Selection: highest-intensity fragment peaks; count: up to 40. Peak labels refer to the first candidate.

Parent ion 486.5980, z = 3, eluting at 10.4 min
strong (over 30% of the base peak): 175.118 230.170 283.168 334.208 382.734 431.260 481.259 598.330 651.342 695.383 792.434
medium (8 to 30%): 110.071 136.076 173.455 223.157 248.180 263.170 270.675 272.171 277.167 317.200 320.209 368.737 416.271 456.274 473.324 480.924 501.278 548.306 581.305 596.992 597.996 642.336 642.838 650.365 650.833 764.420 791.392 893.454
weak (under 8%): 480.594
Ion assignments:
mz,ion
175.118,y_1
272.171,y_2
283.168,y_4^2
317.200,b_1
416.271,b_2
650.365,b_4
893.454,b_6
642.336,b_9^2
548.306,y_4-17
791.392,y_6-17
480.594,precursor-18^3
480.924,precursor-17^3
110.071,immonium H
136.076,immonium Y
230.170,whole tag
481.259,precursor-17^3+i
642.838,b_9^2+i
Candidate: [+229.1629]-SVAYNEHRPR, secure, 99%
Formula: C60[13C]4H101N20[15N]O18
Share of listed intensity explained: 32%
Bonds covered: 6 of 9
Precursor neutral mass: 1456.772 Da
Order not fixed by the main ion series: A3-Y4, N5-E6, H7-R8

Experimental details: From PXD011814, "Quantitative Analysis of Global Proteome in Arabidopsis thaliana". The biological material was derived from Arabidopsis thaliana. Sample conditions: material: seedling. For digestion, trypsin was used. The spectra come from Q Exactive, and fragmentation was by HCD.